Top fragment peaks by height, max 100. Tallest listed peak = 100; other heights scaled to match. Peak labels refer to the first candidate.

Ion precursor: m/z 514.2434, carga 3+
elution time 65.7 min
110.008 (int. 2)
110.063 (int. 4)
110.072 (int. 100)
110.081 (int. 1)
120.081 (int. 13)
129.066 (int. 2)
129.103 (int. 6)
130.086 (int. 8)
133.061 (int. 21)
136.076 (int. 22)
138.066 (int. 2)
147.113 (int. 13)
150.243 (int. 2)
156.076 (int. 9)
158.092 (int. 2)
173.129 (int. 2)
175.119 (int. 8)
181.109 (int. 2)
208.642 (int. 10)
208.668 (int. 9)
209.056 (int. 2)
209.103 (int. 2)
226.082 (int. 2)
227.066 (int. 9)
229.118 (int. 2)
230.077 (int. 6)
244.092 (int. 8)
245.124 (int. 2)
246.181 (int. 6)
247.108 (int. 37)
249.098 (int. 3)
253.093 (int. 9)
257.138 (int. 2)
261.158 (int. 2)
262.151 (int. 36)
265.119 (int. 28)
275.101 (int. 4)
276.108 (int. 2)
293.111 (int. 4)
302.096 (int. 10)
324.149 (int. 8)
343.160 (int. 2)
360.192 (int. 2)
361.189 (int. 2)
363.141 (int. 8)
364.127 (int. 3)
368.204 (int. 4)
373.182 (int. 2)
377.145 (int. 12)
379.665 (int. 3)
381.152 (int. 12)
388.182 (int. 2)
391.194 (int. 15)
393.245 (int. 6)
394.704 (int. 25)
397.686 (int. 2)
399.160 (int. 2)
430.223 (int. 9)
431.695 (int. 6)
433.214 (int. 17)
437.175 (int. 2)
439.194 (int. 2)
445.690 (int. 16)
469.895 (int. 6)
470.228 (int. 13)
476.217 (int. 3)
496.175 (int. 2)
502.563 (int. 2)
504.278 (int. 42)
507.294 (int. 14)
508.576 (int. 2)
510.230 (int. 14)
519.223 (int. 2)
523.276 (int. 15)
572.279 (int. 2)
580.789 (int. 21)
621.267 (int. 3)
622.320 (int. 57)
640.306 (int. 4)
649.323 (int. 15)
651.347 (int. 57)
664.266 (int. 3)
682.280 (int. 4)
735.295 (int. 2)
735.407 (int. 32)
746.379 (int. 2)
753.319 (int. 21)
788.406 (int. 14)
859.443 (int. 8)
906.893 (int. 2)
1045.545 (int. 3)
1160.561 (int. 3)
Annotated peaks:
110.072,H immonium
120.081,F immonium
158.092,y1-NH3
175.119,y1
181.109,int. AH-CO
209.103,int. AH
226.082,b2-H2O
227.066,b2-NH3
244.092,b2
245.124,y2-NH3
253.093,int. HN[+0.9840]
261.158,int. FL
262.151,y2
363.141,b3-H2O
364.127,b3-NH3
373.182,y3-H2O
381.152,b3
391.194,y3
394.704,y6++
430.223,y7++
433.214,y11+++
437.175,b8-NH3++
439.194,int. HN[+0.9840]SV
445.690,b8++
496.175,b4
504.278,y4
519.223,b9++
523.276,y9++
572.279,y10-NH3++
580.789,y10++
649.323,y11++
651.347,y5
664.266,b6-H2O
682.280,b6
753.319,b7
788.406,y6
859.443,y7
1045.545,y9
1160.561,y10
Peptide call: DQHN[+0.9840]SVAHFLESR
Confidence: secure
Monoisotopic mass: 1539.7066 Da
Matched intensity: 55%
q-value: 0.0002
Measured neutral mass: 1539.708 Da
Residues whose order the peaks leave open: D1-Q2, S5-V6

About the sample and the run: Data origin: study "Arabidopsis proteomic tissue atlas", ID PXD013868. The sample comes from Arabidopsis thaliana. Tissues homogenized, trypsin digested; full proteome fractionated by hydrophilic strong anion exchange (24 fractions), phosphopeptides IMAC-enriched and basic RP fractionated; native SEC (Superose 6, 80 fractions); DDA on Q Exactive HF. The sample: strain: Columbia-0; genotype: wild type. The sample was digested using trypsin. For these measurements the instrument was Q Exactive HF and fragmentation was done by HCD.